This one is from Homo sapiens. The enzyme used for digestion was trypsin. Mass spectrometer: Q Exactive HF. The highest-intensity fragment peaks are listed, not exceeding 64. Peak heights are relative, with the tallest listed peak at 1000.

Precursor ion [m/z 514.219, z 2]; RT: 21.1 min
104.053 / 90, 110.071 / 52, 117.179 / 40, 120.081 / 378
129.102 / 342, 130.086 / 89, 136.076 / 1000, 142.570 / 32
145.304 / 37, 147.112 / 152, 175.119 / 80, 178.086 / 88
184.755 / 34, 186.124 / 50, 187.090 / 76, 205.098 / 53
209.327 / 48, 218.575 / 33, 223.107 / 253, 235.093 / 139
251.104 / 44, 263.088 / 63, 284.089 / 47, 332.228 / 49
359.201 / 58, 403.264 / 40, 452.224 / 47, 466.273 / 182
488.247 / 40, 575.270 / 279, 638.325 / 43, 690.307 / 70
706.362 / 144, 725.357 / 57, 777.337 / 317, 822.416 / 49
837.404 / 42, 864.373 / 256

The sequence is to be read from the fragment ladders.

For precursor m/z 514.219 and charge 2+: neutral mass 1026.423 Da.

y ions read from the C-terminal end; the starting point is water plus a proton (19.018):
y1 175.119: +156.101 = R
y3 359.201: +184.082 = possibly P + S
y4 488.247: +129.046 = E
y5 575.270: +87.023 = S
y6 690.307: +115.037 = D
y7 777.337: +87.030 = S
y8 864.373: +87.036 = S
Remaining mass between the last y ion and MH+: 163.06 = Y

Sequence with mass gaps: YSSDSE[gap 184.082]R.

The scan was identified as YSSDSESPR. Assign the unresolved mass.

SP accounts for the 184.082 gap (calc. 184.085).
Calculated mass 1026.425 Da; observed 1026.423 Da.

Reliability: 99%
Peaks accounted for:
imm(Y)	136.076
y7	777.337
y5	575.270
y8	864.373
a2	223.107
y1	175.119
y6	690.307
y3	359.201
b2	251.104
y4	488.247